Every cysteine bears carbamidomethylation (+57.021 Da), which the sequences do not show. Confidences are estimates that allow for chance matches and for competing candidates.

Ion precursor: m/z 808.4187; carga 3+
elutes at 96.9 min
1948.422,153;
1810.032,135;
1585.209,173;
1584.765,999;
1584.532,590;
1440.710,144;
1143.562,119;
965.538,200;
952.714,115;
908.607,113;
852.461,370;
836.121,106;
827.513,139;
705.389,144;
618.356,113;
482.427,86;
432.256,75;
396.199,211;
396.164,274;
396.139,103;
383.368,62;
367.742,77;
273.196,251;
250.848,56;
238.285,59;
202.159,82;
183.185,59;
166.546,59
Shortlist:
1. NLQPSVTLDDVFELFSSVGSLR (0.60)
2. none of these (0.40)
Fragment matches: 432.256: y4, 618.356: y6, 705.389: y7, 852.461: y8, 965.538: y9, 1440.710: b13-H2O

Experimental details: Sample source (organism): Schistosoma mansoni. Conditions of this sample: material: esophageal fragment; time: adult, 45 days after mouse infection. Digestion enzyme: trypsin.